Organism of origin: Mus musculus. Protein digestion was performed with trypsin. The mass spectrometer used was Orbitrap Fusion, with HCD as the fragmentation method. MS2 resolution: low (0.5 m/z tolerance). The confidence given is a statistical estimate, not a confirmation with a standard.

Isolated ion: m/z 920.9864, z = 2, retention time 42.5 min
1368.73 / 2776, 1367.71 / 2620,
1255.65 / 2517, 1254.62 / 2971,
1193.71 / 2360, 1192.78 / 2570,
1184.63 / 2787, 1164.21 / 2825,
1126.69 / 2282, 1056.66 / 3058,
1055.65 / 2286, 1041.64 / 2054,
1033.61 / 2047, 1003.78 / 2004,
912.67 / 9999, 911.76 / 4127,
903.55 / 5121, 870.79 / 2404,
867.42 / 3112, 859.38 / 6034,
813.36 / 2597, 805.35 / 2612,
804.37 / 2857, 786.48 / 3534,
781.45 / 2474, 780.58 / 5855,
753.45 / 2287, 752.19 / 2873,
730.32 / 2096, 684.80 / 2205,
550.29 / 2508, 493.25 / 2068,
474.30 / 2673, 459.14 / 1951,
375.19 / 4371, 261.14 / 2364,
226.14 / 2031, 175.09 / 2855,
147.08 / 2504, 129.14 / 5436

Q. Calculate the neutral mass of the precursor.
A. It comes to 1839.958 Da, via (m/z − 1.00728) × 2.

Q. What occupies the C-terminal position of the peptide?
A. K (lysine).

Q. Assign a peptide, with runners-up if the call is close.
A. [-17.0265]-QAVGPGGVHSGPVQIVNNK
Probability: 99%
Competing matches: none

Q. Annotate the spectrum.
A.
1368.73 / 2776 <b15 M+1>, 1367.71 / 2620 <b15>,
1255.65 / 2517 <b14 M+1>, 1254.62 / 2971 <b14>,
1193.71 / 2360 <y11 M+1>, 1192.78 / 2570 <y11>,
1184.63 / 2787 <unknown>, 1164.21 / 2825 <unknown>,
1126.69 / 2282 <b13>, 1056.66 / 3058 <unknown>,
1055.65 / 2286 <y10>, 1041.64 / 2054 <unknown>,
1033.61 / 2047 <unknown>, 1003.78 / 2004 <unknown>,
912.67 / 9999 <unknown>, 911.76 / 4127 <precursor-H2O^2+>,
903.55 / 5121 <unknown>, 870.79 / 2404 <unknown>,
867.42 / 3112 <unknown>, 859.38 / 6034 <unknown>,
813.36 / 2597 <unknown>, 805.35 / 2612 <unknown>,
804.37 / 2857 <unknown>, 786.48 / 3534 <b9>,
781.45 / 2474 <unknown>, 780.58 / 5855 <y16^2+>,
753.45 / 2287 <unknown>, 752.19 / 2873 <y15^2+>,
730.32 / 2096 <unknown>, 684.80 / 2205 <unknown>,
550.29 / 2508 <b7>, 493.25 / 2068 <b6>,
474.30 / 2673 <y4>, 459.14 / 1951 <unknown>,
375.19 / 4371 <y3>, 261.14 / 2364 <y2>,
226.14 / 2031 <unknown>, 175.09 / 2855 <unknown>,
147.08 / 2504 <y1>, 129.14 / 5436 <y1-H2O>

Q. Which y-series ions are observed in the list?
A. y1, y2, y3, y4, y10, y11, y15 and y16.